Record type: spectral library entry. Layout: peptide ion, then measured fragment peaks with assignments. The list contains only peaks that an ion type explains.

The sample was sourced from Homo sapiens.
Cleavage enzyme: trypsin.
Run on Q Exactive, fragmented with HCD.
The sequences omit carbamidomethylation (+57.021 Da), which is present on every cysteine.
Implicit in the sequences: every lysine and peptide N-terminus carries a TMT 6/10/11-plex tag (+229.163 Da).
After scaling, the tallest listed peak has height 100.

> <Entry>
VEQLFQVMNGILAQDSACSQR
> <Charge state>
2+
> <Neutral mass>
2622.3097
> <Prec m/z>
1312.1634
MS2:
• 120.081:4 Imm-F
• 158.092:4 y1-NH3+
• 175.119:8 y1+
• 230.170:68 intact tag
• 301.244:44 a1+
• 329.239:27 b1+
• 398.240:6 internal NGIL
• 430.286:8 a2+
• 458.283:44 b2+
• 558.350:17 a3+
• 586.340:100 b3+
• 671.428:23 a4+
• 699.425:55 b4+
• 708.310:92 y6+
• 818.500:12 a5+
• 846.496:40 b5+
• 946.558:8 a6+
• 974.554:36 b6+
• 1073.619:23 b7+
• 1135.517:12 y10+
• 1305.625:10 y12+
• 1419.669:10 y13+
• 1649.784:9 y15+
• 1924.893:9 y17+
//
Conf.: very high

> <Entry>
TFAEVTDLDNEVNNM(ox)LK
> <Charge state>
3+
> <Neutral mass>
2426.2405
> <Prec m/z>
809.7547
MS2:
• 120.081:5 Imm-F
• 183.113:8 internal VT-H2O
• 199.071:3 internal TD-H2O
• 201.124:11 internal VT
• 211.108:2 internal EV-H2O
• 214.119:2 internal VN
• 216.098:3 internal NE-CO
• 217.082:8 internal TD
• 226.082:5 internal NE-H2O
• 229.094:3 internal NN
• 229.118:9 internal EV
• 230.077:7 internal DN
• 230.170:41 intact tag
• 244.093:9 internal NE
• 262.086:3 internal NM(ox)
• 303.223:4 a1+
• 330.166:3 internal EVT
• 331.218:14 b1+
• 343.162:4 internal LDN
• 344.145:5 internal DLD
• 359.121:5 internal DNE
• 376.128:3 internal NNM(ox)
• 376.276:68 y1+
• 445.193:6 internal EVTD
• 450.292:4 a2+
• 478.287:19 b2+
• 489.360:44 y2+
• 521.329:4 a3+
• 549.324:30 b3+
• 572.397:18 y3-CH4SO+
• 636.396:9 y3+
• 650.372:10 a4+
• 660.357:2 b4-H2O+
• 678.367:100 b4+
• 686.441:16 y4-CH4SO+
• 749.440:6 a5+
• 750.440:9 y4+
• 777.435:47 b5+
• 800.484:35 y5-CH4SO+
• 847.456:5 y5-NH3+
• 850.489:2 a6+
• 860.471:5 b6-H2O+
• 864.481:15 y5+
• 875.454:2 y13++
• 878.483:15 b6+
• 899.552:10 y6-CH4SO+
• 963.552:6 y6+
• 993.509:67 b7+
• 1028.594:2 y7-CH4SO+
• 1106.597:8 b8+
• 1203.609:2 b9-H2O+
• 1221.622:16 b9+
• 1257.667:2 y9-CH4SO+
• 1335.670:4 b10+
• 1464.704:4 b11+
//
Conf.: very high

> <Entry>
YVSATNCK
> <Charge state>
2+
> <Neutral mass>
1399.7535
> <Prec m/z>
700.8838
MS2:
• 136.076:11 Imm-Y
• 230.170:100 intact tag
• 365.238:22 a1+
• 376.275:16 y1+
• 393.233:47 b1+
• 464.307:6 a2+
• 492.302:27 b2+
• 536.306:11 y2+
• 561.323:2 b3-H2O+
• 579.333:17 b3+
• 632.361:3 b4-H2O+
• 633.319:2 y3-NH3+
• 691.877:7 precursor-H2O++
• 733.403:2 b5-H2O+
• 751.397:17 y4+
• 822.431:8 y5+
• 837.467:2 a6+
• 865.460:8 b6+
• 909.464:22 y6+
• 1008.536:20 y7+
//
Conf.: very high